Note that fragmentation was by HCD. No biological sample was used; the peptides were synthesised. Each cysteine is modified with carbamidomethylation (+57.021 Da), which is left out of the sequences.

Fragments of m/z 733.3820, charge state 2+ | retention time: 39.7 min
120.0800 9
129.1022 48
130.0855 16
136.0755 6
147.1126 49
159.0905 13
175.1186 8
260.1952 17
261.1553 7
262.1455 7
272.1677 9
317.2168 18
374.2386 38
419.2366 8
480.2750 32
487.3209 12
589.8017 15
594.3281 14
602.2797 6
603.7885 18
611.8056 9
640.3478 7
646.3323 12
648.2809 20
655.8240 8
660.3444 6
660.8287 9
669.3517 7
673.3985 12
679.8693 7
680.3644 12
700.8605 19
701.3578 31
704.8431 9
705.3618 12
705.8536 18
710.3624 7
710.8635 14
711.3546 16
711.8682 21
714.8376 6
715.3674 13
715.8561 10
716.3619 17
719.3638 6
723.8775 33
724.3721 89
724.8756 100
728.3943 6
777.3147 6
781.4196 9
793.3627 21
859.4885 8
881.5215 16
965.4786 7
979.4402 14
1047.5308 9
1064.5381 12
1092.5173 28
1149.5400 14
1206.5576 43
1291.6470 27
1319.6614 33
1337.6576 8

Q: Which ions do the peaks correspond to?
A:
129.10,y1-H2O+
130.09,y1-NH3+
136.08,Imm-Y
147.11,y1+
159.09,Imm-W
260.20,y2+
317.22,y3+
374.24,y4+
487.32,y5+
603.79,b10++
640.35,y11++
673.40,y6+
724.37,parent-H2O++
724.88,parent-NH3++
793.36,b6+
979.44,b7+
1092.52,b8+
1149.54,b9+
1206.56,b10+
1291.65,a11+
1319.66,b11+

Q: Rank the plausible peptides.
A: WTYRGEWLGGLK (confidence 99%)

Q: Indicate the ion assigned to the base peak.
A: It is parent-NH3++ at m/z 724.8756: the whole peptide after loss of ammonia.

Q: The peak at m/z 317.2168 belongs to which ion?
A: The peak at m/z 317.2168 belongs to y3+, i.e. the last 3 residues (GLK), charge 1+.

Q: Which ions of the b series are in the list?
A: b6, b7, b8, b9, b10 and b11.